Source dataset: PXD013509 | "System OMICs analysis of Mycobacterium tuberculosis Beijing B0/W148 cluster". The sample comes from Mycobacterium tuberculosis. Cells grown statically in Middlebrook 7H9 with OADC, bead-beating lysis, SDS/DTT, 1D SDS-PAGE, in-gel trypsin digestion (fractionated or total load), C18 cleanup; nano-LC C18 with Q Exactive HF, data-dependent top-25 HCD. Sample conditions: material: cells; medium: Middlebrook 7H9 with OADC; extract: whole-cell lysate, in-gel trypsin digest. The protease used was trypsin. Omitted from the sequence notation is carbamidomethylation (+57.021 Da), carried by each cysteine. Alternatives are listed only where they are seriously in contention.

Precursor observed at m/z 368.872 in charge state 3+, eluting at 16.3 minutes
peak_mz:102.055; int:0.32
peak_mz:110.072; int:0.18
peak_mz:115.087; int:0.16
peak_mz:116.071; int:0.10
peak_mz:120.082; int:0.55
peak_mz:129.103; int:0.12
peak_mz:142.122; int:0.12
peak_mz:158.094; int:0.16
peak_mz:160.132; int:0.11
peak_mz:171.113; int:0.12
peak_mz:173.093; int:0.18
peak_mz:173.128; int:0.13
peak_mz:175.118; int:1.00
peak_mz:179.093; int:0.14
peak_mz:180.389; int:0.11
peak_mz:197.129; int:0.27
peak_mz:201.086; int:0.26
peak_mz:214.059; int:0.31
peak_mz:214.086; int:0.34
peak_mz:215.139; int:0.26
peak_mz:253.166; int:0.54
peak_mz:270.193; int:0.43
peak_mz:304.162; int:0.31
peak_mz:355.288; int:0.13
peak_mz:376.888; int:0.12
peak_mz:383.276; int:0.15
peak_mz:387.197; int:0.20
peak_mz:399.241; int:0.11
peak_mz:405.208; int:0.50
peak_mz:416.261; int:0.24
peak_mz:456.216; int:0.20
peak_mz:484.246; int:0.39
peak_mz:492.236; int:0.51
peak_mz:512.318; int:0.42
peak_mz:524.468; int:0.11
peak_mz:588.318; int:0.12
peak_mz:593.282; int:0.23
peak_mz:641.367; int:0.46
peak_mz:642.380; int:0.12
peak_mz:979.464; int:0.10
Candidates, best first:
1. LRLETSTER (very high, 99%)
Molecular formula: C45H81N15O17
Bonds covered: 7 of 8
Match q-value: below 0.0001
From protein: Transcription termination factor Rho (rho, P9WHF3)
Location: 323-331
Annotation: Imm-E 102.055; y1-NH3 158.094; y1 175.118; b2-NH3 253.166; b2 270.193; y2 304.162; a3 355.288; b3 383.276; y3-H2O 387.197; y3 405.208; y4 492.236; b4 512.318; y5 593.282